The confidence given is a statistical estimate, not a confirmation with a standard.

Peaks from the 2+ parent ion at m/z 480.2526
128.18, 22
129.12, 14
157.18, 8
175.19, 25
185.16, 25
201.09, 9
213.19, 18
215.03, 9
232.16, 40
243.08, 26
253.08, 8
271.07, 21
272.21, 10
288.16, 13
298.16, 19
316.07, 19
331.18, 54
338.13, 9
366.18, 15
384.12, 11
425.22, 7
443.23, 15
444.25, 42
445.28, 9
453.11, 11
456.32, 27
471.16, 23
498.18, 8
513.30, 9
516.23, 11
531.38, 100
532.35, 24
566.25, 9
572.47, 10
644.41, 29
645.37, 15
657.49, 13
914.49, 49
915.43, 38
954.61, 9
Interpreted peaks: y1 +R 175.19 | y2 +G 232.16 | y3 +V 331.18 | y4 +L 444.25 | y5 +S 531.38 | y6 +L 644.41 | y7++ +S 366.18 | b2 +C(+125.05)S 316.07 | b4 +LS 516.23 | y5-H2O 513.30 | b2-H2O 298.16 | b4-H2O 498.18 | a1 201.09 | a2 288.16 | p-H2O++ 471.16 | y4 13C 445.28 | y5 13C 532.35 | y6 13C 645.37
Candidate sequences:
1. C(+125.05)SLSLVGR	99%
Modified residues: N-ethylmaleimide on C1; Calculated mass: 958.4906 Da; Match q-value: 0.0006; Order taken from the database: none

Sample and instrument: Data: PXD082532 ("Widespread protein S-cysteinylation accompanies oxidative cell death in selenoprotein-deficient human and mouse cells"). The study covers Homo sapiens and Mus musculus. Recorded for this sample: extract: in-gel tryptic digest. Digestion enzyme: trypsin. The mass spectrometer used was Orbitrap Fusion Lumos, with HCD as the fragmentation method. Expect fragment mass errors of up to 0.5 m/z.